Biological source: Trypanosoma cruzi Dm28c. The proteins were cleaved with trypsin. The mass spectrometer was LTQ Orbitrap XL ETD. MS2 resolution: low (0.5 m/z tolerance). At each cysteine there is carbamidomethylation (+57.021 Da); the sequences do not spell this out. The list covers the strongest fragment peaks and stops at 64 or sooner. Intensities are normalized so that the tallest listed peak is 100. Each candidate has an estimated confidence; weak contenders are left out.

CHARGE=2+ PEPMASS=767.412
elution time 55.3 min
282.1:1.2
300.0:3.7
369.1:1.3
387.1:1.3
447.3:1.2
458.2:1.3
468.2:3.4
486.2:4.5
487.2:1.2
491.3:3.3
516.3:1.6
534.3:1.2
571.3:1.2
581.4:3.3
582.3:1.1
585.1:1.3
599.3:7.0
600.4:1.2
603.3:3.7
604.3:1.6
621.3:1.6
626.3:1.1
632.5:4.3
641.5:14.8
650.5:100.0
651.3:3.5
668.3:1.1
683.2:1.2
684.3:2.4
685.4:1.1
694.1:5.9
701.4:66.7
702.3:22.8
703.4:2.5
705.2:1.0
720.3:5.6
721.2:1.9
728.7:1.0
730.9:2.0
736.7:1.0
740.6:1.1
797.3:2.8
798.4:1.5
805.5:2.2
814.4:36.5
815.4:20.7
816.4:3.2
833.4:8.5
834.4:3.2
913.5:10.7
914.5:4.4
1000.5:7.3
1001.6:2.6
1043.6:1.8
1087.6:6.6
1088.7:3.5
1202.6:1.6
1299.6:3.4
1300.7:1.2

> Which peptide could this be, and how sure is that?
{"FSPDSSVIPLGSSIK": "99%"}

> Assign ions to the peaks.
650.5 y13 2+
701.4 y7
814.4 y8
702.3 y7 isotope
815.4 y8 isotope
641.5 y13-H2O 2+
913.5 y9
833.4 b8
1000.5 y10
1087.6 y11
720.3 b7
914.5 y9 isotope
603.3 b6-H2O
1088.7 y11 isotope
1299.6 y13
491.3 y5
834.4 b8 isotope
797.3 y8-NH3
1001.6 y10 isotope
684.3 y7-NH3
721.2 b7 isotope
798.4 y8-NH3 isotope
1300.7 y13 isotope
685.4 y7-NH3 isotope